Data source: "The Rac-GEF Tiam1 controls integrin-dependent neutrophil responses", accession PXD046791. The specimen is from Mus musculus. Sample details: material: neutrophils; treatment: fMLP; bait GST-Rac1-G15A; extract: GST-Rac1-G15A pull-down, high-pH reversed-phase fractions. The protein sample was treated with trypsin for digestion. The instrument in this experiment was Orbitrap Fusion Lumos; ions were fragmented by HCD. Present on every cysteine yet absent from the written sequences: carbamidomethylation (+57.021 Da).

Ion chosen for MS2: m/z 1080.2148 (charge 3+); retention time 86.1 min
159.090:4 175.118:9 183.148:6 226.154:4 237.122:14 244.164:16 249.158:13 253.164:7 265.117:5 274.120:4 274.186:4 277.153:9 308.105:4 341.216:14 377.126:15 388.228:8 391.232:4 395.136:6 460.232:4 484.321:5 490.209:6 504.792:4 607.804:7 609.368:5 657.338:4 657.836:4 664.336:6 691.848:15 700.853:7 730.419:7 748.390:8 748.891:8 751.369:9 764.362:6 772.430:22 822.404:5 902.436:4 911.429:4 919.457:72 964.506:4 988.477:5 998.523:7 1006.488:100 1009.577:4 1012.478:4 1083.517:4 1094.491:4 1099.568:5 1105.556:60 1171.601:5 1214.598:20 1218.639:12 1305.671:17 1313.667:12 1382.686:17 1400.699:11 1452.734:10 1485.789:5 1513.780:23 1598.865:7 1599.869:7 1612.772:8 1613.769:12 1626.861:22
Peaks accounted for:
ion	m/z
y1	175.12
y2	274.19
y3	388.23
y5	664.34
y6	751.37
y7	822.40
y8	919.46
y8^2	460.23
y9	1006.49
y10	1105.56
y11	1218.64
y12	1305.67
y13	1452.73
y14	1612.77
b6	730.42
b12	1400.70
b12^2	700.85
y8-NH3	902.44
y9-H2O	988.48
b2-NH3	253.16
b12-H2O^2	691.85
b13-H2O^2	748.39
b13-NH3^2	748.89
int(IC)	274.12
int(CF)	308.11
int(CFS-H2O)	377.13
int(CFS)	395.14
y14+i	1613.77
Likeliest peptide: LRPLSYPQ[Ammonia-loss]TDVFLICFSLVSPASFENVR
Confidence: 30%
Alternatives: none of these (70%)